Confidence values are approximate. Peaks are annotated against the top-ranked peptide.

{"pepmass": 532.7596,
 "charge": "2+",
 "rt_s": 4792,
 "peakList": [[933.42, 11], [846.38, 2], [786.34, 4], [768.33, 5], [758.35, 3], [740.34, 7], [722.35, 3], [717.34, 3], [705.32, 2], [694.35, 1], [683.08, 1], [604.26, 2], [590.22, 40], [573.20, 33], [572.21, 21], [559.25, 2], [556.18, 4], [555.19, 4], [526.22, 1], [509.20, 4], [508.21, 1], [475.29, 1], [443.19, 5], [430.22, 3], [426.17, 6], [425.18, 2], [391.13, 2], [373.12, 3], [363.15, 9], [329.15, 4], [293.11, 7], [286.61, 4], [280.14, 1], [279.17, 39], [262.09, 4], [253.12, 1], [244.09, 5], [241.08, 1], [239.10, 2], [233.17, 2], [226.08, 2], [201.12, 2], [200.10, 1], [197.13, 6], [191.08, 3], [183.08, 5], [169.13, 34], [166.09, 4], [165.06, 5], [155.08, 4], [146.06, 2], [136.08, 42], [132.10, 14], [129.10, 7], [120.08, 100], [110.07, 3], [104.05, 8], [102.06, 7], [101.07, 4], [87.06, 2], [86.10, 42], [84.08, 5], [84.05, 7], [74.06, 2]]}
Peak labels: 132.10: y1 +L; 279.17: y2 +F; 475.29: y4 +PV; 200.10: b2 +QA; 329.15: b3 +E; 443.19: b4 +N; 590.22: b5 +M(+15.99); 786.34: b7 +PV; 933.42: b8 +F; 183.08: b2-NH3; 425.18: b4-H2O; 426.17: b4-NH3; 572.21: b5-H2O; 573.20: b5-NH3; 722.35: b7-CH4SO; 768.33: b7-H2O; 101.07: a1; 758.35: a7; 169.13: int(PV-CO); 197.13: int(PV); 226.08: int(EN-H2O); 244.09: int(EN); 262.09: int(NM(+15.99)); 373.12: int(ENM(+15.99)-H2O); 391.13: int(ENM(+15.99)); 84.05: imm(E-H2O); 86.10: imm(L/I); 87.06: imm(N); 102.06: imm(E); 104.05: imm(M); 120.08: imm(F)
Likeliest peptide: QAENM(+15.99)PVFL (confidence 0.99)
PTMs: oxidation on M5
Elemental formula: C47H73N11O15S
Calculated monoisotopic mass: 1063.5008 Da
Precursor mass error: +3.6 ppm
Backbone bonds with an ion: 6 of 8
From protein: Interleukin-1 beta (IL1B, P01584)
Taxon: Homo sapiens
Stretches of unproven order: Q1-A2, P6-V7

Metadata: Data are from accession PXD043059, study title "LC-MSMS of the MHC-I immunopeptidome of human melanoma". Material from Homo sapiens was analysed. Sample conditions: extract: MHC class I immunoprecipitated peptides. These are peptides measured without any protease digest. The instrument was orbitrap.